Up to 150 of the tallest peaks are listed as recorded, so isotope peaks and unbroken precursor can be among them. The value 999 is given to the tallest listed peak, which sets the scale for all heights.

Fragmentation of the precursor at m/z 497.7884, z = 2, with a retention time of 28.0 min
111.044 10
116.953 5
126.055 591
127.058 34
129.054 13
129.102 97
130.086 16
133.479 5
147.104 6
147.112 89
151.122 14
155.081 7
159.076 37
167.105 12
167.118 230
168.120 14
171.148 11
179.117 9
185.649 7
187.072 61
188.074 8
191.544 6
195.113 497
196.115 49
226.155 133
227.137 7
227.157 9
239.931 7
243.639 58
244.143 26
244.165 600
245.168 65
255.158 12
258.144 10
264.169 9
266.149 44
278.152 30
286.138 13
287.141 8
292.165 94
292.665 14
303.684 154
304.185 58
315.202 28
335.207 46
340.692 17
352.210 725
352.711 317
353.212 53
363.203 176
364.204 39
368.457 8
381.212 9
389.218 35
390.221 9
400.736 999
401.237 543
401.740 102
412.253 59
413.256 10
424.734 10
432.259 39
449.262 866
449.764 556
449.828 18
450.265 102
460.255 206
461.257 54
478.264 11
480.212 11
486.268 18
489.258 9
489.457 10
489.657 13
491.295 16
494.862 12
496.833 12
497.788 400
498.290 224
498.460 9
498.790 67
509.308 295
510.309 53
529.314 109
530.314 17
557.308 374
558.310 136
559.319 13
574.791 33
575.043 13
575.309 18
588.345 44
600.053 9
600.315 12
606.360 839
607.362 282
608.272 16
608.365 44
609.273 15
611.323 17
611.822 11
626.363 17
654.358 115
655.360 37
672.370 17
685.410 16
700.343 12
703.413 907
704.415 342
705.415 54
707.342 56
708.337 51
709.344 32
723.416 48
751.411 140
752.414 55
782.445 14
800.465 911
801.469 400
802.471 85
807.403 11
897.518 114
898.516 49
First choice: PPPPPPAPPK
Match probability: 0.99
Lower-ranked matches: none in contention
Calculated monoisotopic mass: 993.5648 Da
Mass error: -2.5 ppm
Matched intensity: 88%
Backbone bonds with an ion: 9 of 9
Residues whose order the peaks leave open: none
Ions assigned:
y1: 147.112
y2: 244.165
y4: 412.253
y5: 509.308
y5++: 255.158
y6: 606.360
y6++: 303.684
y7: 703.413
y7++: 352.210
y8: 800.465
y8++: 400.736
y9: 897.518
y9++: 449.262
b2: 195.113
b3: 292.165
b4: 389.218
b5: 486.268
b7: 654.358
b8: 751.411
y1-H2O: 129.102
y1-NH3: 130.086
y2-H2O: 226.155
y2-NH3: 227.137
a2: 167.118
a3: 264.169
a7: 626.363
a8: 723.416
prec++: 497.788
int PPA: 266.149
int PPPA: 363.203
int PPPPA: 460.255
int PPPPPA: 557.308
a2 iso1: 168.120
b2 iso1: 196.115
y2-H2O iso1: 227.157
y2 iso1: 245.168
y6++ iso1: 304.185
y7++ iso1: 352.711
y7++ iso2: 353.212
int PPPA iso1: 364.204
b4 iso1: 390.221
y8++ iso1: 401.237
y8++ iso2: 401.740
y4 iso1: 413.256
y9++ iso1: 449.764
y9++ iso2: 450.265
int PPPPA iso1: 461.257
prec++ iso1: 498.290
prec++ iso2: 498.790
y5 iso1: 510.309
int PPPPPA iso1: 558.310
y6 iso1: 607.362
y6 iso2: 608.365
b7 iso1: 655.360
y7 iso1: 704.415
y7 iso2: 705.415
b8 iso1: 752.414
y8 iso1: 801.469
y8 iso2: 802.471
y9 iso1: 898.516

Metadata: The analysed material came from Homo sapiens. Dissociation method: HCD.